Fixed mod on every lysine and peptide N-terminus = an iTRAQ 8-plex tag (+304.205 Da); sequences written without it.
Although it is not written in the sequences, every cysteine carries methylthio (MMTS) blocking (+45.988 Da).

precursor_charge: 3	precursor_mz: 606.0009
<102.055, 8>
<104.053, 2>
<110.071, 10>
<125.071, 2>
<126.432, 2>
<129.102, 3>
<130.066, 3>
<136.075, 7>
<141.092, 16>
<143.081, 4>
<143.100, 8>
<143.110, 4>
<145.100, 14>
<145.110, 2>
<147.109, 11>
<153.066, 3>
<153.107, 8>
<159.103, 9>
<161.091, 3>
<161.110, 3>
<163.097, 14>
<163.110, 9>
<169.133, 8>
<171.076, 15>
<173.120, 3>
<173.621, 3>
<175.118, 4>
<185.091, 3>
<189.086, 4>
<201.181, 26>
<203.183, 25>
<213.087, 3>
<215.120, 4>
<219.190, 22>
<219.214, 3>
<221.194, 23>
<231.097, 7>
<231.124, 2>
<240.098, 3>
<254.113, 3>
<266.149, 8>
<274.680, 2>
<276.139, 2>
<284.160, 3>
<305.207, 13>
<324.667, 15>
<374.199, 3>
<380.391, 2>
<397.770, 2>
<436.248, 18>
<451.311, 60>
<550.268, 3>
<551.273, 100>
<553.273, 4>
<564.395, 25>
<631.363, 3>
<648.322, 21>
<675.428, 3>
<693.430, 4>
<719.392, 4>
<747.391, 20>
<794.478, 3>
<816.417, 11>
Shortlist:
1. MDPVSTSTEIK (prob. 99%)
Calculated monoisotopic mass: 1814.9909 Da | Explained intensity: 50% | Bond coverage: 8 of 10 | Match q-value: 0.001 | Source protein: Protein SET (Set, A0A0V1HGV9) | Location: 208-218 | Protein's organism: Trichinella pseudospiralis | Precursor neutral mass: 1814.981 Da | Residues the ladder does not order: S5-S7
Fragment assignments:
<102.055, 8> = immonium E
<104.053, 2> = immonium M
<110.071, 10> = none
<125.071, 2> = none
<126.432, 2> = none
<129.102, 3> = none
<130.066, 3> = none
<136.075, 7> = none
<141.092, 16> = none
<143.081, 4> = none
<143.100, 8> = none
<143.110, 4> = none
<145.100, 14> = none
<145.110, 2> = none
<147.109, 11> = none
<153.066, 3> = none
<153.107, 8> = none
<159.103, 9> = none
<161.091, 3> = int(ST-CO)
<161.110, 3> = none
<163.097, 14> = none
<163.110, 9> = none
<169.133, 8> = none
<171.076, 15> = int(ST-H2O)
<173.120, 3> = none
<173.621, 3> = none
<175.118, 4> = none
<185.091, 3> = none
<189.086, 4> = int(ST)
<201.181, 26> = none
<203.183, 25> = none
<213.087, 3> = none
<215.120, 4> = none
<219.190, 22> = none
<219.214, 3> = none
<221.194, 23> = none
<231.097, 7> = none
<231.124, 2> = none
<240.098, 3> = none
<254.113, 3> = none
<266.149, 8> = none
<274.680, 2> = none
<276.139, 2> = none
<284.160, 3> = none
<305.207, 13> = cleaved tag
<324.667, 15> = none
<374.199, 3> = none
<380.391, 2> = none
<397.770, 2> = none
<436.248, 18> = b1
<451.311, 60> = y1
<550.268, 3> = none
<551.273, 100> = b2
<553.273, 4> = none
<564.395, 25> = y2
<631.363, 3> = none
<648.322, 21> = b3
<675.428, 3> = y3-H2O
<693.430, 4> = y3
<719.392, 4> = a4
<747.391, 20> = b4
<794.478, 3> = y4
<816.417, 11> = b5-H2O

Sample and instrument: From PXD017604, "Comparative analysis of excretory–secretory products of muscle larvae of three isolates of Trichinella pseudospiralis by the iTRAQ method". The material is from Trichinella pseudospiralis. Excretory-secretory products of muscle larvae from three geographic isolates of Trichinella pseudospiralis (Russia, USA, Australia) were compared by iTRAQ-based quantitative proteomics. Each isolate was labelled with two iTRAQ channels, and all six were pooled, so every run holds all isolates. The sample: material: excretory-secretory products of muscle larvae; time: muscle larva stage; isolates mixed: USA, Australia, Russia (2 channels each). The proteins were cleaved with trypsin. These spectra were measured on Q Exactive.